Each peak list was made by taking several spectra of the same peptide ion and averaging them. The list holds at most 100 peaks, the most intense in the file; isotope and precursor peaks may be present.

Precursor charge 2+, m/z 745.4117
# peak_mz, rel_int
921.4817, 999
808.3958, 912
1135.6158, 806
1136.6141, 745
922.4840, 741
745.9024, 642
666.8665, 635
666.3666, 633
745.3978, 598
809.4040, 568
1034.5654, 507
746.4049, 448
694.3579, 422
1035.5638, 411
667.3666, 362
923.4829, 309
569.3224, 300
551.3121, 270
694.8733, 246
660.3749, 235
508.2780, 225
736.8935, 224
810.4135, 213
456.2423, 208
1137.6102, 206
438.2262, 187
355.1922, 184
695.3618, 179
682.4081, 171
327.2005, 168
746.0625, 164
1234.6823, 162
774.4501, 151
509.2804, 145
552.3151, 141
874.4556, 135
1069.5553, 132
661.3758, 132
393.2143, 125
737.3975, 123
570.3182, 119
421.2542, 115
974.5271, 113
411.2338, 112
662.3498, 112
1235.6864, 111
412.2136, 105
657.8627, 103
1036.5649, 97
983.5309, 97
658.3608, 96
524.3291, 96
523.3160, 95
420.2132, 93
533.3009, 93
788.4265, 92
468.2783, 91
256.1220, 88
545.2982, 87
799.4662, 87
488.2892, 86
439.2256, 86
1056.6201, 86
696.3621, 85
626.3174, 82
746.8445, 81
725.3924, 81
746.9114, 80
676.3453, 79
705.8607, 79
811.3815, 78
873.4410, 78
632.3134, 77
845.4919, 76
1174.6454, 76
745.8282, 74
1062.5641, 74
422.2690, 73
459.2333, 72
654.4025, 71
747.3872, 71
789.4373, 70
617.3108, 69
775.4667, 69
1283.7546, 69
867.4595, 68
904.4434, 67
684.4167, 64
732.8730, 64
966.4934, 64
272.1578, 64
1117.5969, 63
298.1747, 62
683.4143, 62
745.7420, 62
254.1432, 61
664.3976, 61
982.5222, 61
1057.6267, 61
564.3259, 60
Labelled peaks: 421.2542 y3 +FVR, 508.2780 y4 +S, 694.3579 y5 +W, 808.3958 y6 +N, 921.4817 y7 +L, 1034.5654 y8 +I, 1135.6158 y9 +T, 1234.6823 y10 +V, 666.3666 y11(2+) +P, 694.8733 y12(2+) +G, 256.1220 b3 +TGP, 355.1922 b4 +V, 456.2423 b5 +T, 569.3224 b6 +I, 682.4081 b7 +L, 982.5222 b9 +NW, 1069.5553 b10 +S, 676.3453 y5-H2O, 904.4434 y7-NH3, 1117.5969 y9-H2O, 657.8627 y11-NH3(2+), 438.2262 b5-H2O, 551.3121 b6-H2O, 664.3976 b7-H2O, 327.2005 a4, 654.4025 a7, 736.8935 p-NH3(2+), 745.3978 p(2+), 254.1432 int GPV, 298.1747 int PVT, 524.3291 int PVTIL, 439.2256 b5-H2O iso1, 509.2804 y4 iso1, 552.3151 b6-H2O iso1, 570.3182 b6 iso1, 658.3608 y11-NH3(2+) iso1, 666.8665 y11(2+) iso1, 667.3666 y11(2+) iso2, 683.4143 b7 iso1, 695.3618 y5 iso1, 696.3621 y5 iso2, 737.3975 p-NH3(2+) iso1, 745.9024 p(2+) iso1, 746.4049 p(2+) iso2, 746.9114 p(2+) iso3, 809.4040 y6 iso1, 810.4135 y6 iso2, 922.4840 y7 iso1, 923.4829 y7 iso2, 1035.5638 y8 iso1, 1036.5649 y8 iso2, 1136.6141 y9 iso1, 1137.6102 y9 iso2, 1235.6864 y10 iso1
Best candidate: TGPVTILNWSFVR
Chance of being right: 0.99
Calculated mass: 1488.8089 Da
Bond coverage: 10 of 12
Order not fixed by the main ion series: F11-R13

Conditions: Derived from Zea mays. Fragmentation: CID.